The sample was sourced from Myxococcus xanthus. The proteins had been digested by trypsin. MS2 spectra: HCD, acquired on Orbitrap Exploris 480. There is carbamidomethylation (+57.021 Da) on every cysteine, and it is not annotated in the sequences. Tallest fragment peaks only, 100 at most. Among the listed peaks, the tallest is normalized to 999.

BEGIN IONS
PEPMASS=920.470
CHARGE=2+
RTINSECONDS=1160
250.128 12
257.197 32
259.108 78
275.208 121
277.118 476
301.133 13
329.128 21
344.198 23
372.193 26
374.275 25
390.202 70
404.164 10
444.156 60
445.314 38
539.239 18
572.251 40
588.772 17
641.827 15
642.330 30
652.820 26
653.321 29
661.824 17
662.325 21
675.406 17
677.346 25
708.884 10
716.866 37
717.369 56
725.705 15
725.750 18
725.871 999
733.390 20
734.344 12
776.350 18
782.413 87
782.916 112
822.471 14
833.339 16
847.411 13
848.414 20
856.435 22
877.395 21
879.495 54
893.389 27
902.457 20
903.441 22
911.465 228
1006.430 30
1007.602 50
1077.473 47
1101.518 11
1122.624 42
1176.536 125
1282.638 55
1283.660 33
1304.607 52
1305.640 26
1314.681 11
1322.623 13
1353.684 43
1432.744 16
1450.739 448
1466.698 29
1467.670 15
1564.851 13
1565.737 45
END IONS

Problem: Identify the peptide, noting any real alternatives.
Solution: EFIPACDKGFTEAVKK
Chance of being right: 99%

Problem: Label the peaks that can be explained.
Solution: y2-H2O at 257.197 | b2-H2O at 259.108 | y2 at 275.208 | b2 at 277.118 | PAC internal at 329.128 | b3-H2O at 372.193 | y3 at 374.275 | b3 at 390.202 | PACD internal at 444.156 | y4 at 445.314 | PACDK internal at 572.251 | y11(2+) at 641.827 | y6 at 675.406 | y12(2+) at 677.346 | y13-H2O(2+) at 716.866 | y13-H2O(2+)+i at 717.369 | y13(2+) at 725.871 | y14(2+) at 782.413 | y14(2+)+i at 782.916 | y7 at 822.471 | b15(2+) at 847.411 | y8 at 879.495 | precursor-H2O(2+) at 911.465 | y10 at 1122.624 | y11 at 1282.638 | y12 at 1353.684 | y13 at 1450.739 | b14 at 1565.737

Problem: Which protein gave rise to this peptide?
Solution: Elongation factor G 1 (fusA1, Q1D9P5), residues 538 to 553.

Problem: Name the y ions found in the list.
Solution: y2, y3, y4, y6, y7, y8, y10, y11, y12, y13 and y14.

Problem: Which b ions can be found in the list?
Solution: b2, b3, b14 and b15.

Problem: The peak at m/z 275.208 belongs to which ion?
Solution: m/z 275.208 represents y2, namely the last 2 residues (KK), charge 1+.